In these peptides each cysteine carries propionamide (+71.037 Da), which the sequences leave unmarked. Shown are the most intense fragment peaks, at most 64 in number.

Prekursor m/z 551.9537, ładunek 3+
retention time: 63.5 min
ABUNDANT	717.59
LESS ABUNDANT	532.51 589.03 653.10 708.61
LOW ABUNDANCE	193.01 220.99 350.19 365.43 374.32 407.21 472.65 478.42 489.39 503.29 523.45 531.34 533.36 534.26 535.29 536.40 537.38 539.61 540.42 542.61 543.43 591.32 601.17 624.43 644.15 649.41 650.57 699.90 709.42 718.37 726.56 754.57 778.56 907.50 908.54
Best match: GYEQLREELEFLK - firm, 99%
Theoretical neutral mass: 1652.8410 Da; Error: -1.0 ppm; Explained intensity: 79%; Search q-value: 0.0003; Neutral mass: 1652.839 Da
Assigned peaks: 193.01 = a2; 220.99 = b2; 374.32 = b6^2; 503.29 = b8^2; 532.51 = y8^2; 536.40 = y4; 537.38 = y4 13C; 589.03 = y9^2; 649.41 = y5; 650.57 = y5 13C; 653.10 = y10^2; 708.61 = y11-H2O^2; 717.59 = y11^2; 907.50 = y7; 908.54 = y7 13C

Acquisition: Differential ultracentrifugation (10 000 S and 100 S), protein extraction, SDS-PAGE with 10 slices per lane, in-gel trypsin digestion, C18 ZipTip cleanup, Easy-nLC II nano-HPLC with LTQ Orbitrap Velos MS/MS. The sample: run type: fraction series; organism: Methanosaeta and Candidatus Velamenicoccus archaeovorus (enrichment culture); material: cells; medium: methanogenic medium with limonene as carbon source; extract: 10 000 S pellet (10kS cells); fraction: gel slice 10. The proteins underwent trypsin digestion. Fragment spectra were generated by CID and measured on LTQ Orbitrap Velos. Fragment m/z values are accurate only to about 0.5.